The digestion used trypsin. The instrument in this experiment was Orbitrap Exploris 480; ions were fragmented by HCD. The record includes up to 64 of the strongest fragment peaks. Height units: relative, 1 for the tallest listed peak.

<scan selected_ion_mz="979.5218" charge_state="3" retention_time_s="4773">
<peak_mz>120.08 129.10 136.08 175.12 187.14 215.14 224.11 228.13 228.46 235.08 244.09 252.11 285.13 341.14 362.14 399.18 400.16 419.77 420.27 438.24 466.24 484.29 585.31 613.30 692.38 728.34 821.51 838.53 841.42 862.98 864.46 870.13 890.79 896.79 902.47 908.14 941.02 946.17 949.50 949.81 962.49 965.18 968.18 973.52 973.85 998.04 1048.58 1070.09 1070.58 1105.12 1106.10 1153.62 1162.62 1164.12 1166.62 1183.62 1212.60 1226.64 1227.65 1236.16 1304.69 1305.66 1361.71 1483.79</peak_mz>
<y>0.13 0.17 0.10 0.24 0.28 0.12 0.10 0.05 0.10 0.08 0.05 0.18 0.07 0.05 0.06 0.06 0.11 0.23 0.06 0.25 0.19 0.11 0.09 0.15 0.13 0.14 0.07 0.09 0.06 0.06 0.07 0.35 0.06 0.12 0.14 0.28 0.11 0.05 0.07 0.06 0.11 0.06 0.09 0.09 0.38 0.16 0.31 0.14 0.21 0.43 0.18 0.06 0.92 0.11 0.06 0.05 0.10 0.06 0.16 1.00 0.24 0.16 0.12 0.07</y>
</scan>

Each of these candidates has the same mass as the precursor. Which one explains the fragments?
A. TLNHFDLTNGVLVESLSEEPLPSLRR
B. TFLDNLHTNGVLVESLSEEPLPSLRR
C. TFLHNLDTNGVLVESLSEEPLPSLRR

A: TLNHFDLTNGVLVESLSEEPLPSLRR. Match counts for b and y ions: 20 for A, 11 for B and 14 for C.

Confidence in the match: 99%
Labelled peaks:
120.08,imm(F)
175.12,y1
187.14,a2
215.14,b2
224.11,NH-CO internal
228.13,LN internal
252.11,NH internal
285.13,HF internal
399.18,NHF internal
400.16,HFD internal
419.77,y7²⁺
438.24,a4
466.24,b4
484.29,y8²⁺
585.31,a5
613.30,b5
692.38,y12²⁺
728.34,b6
821.51,y7-NH3
838.53,y7
841.42,b7
862.98,y15²⁺
870.13,y23³⁺
908.14,y24³⁺
941.02,y17²⁺
973.52,prec-H2O³⁺
973.85,prec-NH3³⁺
998.04,y18²⁺
1048.58,y19²⁺
1105.12,y20²⁺
1153.62,y21-H2O²⁺
1162.62,y21²⁺
1166.62,y10-NH3
1212.60,b11
1227.65,y22-NH3²⁺
1236.16,y22²⁺
1304.69,y23²⁺
1361.71,y24²⁺